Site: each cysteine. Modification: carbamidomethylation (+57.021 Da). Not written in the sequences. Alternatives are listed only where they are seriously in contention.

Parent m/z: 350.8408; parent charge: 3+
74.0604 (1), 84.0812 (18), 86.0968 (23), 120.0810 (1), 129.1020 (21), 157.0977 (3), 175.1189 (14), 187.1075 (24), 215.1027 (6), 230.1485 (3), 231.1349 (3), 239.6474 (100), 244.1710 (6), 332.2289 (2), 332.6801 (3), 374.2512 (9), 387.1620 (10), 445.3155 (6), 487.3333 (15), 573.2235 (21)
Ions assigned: 175.1189 [y1], 239.6474 [y3 2+], 332.6801 [y5 2+], 387.1620 [b3], 573.2235 [b5], 231.1349 [y3-NH3 2+], 120.0810 [imm(F)]
Plausible peptides:
* RDDADFRR (90%)
Formula: C42H67N17O15; Precursor mass error: +0.3 ppm; Cleavages seen: 3 of 7; Protein: Erythronate-4-phosphate dehydrogenase (pdxB, Q88L20); Taxon: Pseudomonas putida; Observed mass: 1049.501 Da

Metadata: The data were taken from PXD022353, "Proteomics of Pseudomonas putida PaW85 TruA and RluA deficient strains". The sample was obtained from Pseudomonas putida KT2440. Sample details: strain: PaW85 (KT2440 isogenic); material: whole cells; genotype: wild type; medium: M9 glucose + casamino acids; time: mid-log phase. The digest was prepared with trypsin. The experiment used LTQ Orbitrap XL as its mass spectrometer.